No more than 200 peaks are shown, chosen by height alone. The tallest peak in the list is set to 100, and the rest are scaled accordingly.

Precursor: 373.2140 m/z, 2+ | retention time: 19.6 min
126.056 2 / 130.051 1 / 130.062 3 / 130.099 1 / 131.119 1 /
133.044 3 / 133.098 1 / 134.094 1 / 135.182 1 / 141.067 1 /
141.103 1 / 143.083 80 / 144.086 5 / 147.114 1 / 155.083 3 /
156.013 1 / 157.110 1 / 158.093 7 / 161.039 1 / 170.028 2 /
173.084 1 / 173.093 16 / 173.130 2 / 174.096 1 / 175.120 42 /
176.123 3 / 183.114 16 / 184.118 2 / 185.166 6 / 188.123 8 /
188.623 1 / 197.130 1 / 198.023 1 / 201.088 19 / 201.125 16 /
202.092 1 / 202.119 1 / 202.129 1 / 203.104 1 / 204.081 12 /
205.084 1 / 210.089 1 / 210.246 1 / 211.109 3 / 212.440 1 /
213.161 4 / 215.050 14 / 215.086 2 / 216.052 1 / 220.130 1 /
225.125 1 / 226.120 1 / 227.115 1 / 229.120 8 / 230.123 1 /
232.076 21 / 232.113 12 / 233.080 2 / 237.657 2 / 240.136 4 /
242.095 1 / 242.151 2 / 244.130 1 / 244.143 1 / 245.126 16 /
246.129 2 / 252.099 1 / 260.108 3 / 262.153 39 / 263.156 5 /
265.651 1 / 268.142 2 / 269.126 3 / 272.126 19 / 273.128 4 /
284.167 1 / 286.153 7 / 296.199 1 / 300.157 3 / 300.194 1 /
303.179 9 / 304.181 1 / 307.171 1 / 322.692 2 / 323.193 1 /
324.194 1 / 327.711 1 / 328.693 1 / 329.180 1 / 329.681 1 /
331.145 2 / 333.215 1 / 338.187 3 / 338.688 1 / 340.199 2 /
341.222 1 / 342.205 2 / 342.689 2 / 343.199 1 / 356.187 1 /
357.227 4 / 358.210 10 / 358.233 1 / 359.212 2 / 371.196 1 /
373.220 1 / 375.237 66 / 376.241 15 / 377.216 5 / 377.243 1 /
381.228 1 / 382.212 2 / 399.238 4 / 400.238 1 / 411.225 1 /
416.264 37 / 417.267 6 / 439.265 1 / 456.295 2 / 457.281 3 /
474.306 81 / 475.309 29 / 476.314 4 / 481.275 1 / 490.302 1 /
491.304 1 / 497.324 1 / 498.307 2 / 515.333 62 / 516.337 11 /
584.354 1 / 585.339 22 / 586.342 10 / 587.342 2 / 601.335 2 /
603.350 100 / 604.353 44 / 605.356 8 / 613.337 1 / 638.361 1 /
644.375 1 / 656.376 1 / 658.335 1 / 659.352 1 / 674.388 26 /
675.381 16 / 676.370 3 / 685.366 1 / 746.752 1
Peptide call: AAEVLSR [0.99]
Modified residues: none
Theoretical neutral mass: 744.4130 Da
Precursor mass error: +0.6 ppm
Bonds covered: 6 of 6
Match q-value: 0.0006
Order taken from the database: none
Peak identities:
175.120 y1
262.153 y2
375.237 y3
474.306 y4
237.657 y4++
603.350 y5
674.388 y6
143.083 b2
272.126 b3
371.196 b4
157.110 y1-H2O
158.093 y1-NH3
244.143 y2-H2O
245.126 y2-NH3
357.227 y3-H2O
358.210 y3-NH3
456.295 y4-H2O
457.281 y4-NH3
585.339 y5-H2O
656.376 y6-H2O
328.693 y6-H2O++
244.130 a3
343.199 a4
173.093 int(AE-CO)
173.130 int(LS-CO)
183.114 int(LS-H2O)
185.166 int(VL-CO)
201.088 int(AE)
201.125 int(LS)
211.109 int(EV-H2O)
213.161 int(VL)
229.120 int(EV)
300.157 int(AEV)
300.194 int(VLS)
324.194 int(EVL-H2O)
342.205 int(EVL)
144.086 b2 isotope
174.096 int(AE-CO) isotope
176.123 y1 isotope
184.118 int(LS-H2O) isotope
202.092 int(AE) isotope
202.129 int(LS) isotope
230.123 int(EV) isotope
246.129 y2-NH3 isotope
263.156 y2 isotope
273.128 b3 isotope
358.233 y3-H2O isotope
359.212 y3-NH3 isotope
376.241 y3 isotope
377.243 y3 2nd isotope
475.309 y4 isotope
476.314 y4 2nd isotope
586.342 y5-H2O isotope
587.342 y5-H2O 2nd isotope
604.353 y5 isotope
605.356 y5 2nd isotope

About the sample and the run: The sample material stems from Trichoplusia ni. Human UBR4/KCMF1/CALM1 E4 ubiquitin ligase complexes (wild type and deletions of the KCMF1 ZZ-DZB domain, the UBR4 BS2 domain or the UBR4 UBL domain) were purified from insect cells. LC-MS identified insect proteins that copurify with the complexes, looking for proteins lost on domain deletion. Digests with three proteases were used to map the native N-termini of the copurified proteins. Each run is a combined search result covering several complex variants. Experimental condition: strain: High Five cells; material: purified recombinant human UBR4/KCMF1/CALM1 complex with copurified insect proteins; extract: HisTrap affinity and size-exclusion purification. Protein cleavage by trypsin. Instrument: Orbitrap Exploris 480, HCD.